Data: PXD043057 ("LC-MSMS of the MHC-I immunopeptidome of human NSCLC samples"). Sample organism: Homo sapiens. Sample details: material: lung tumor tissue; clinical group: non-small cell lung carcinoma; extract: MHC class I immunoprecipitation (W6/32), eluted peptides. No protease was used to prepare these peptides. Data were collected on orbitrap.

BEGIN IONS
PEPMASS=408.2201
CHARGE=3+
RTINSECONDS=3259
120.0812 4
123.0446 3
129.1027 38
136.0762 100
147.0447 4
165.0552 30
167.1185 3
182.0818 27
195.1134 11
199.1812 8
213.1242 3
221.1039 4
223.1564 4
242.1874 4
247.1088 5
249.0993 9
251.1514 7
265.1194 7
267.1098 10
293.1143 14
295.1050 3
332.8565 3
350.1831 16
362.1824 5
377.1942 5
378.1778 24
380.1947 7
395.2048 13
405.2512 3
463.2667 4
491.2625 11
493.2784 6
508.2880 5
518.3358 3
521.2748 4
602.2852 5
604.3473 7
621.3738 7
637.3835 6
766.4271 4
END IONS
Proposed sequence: KEHLLKYEY
Certainty: high, 99%
Backbone bonds with an ion: 4 of 8; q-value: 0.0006; Order taken from the database: K1-H3, K6-E8
Ions assigned: 136.08 -> imm(Y), 182.08 -> y1, 223.16 -> internal HL-CO, 242.19 -> internal LK, 249.10 -> internal EH-H2O, 251.15 -> internal HL, 267.11 -> internal EH, 293.11 -> y2-H2O, 362.18 -> internal EHL-H2O, 377.19 -> b3-H2O, 378.18 -> b3-NH3, 380.19 -> internal EHL, 395.20 -> b3, 405.25 -> internal LKY, 491.26 -> b4-NH3, 493.28 -> internal EHLL, 508.29 -> b4, 518.34 -> internal LLKY, 602.29 -> y4, 604.35 -> b5-NH3, 621.37 -> b5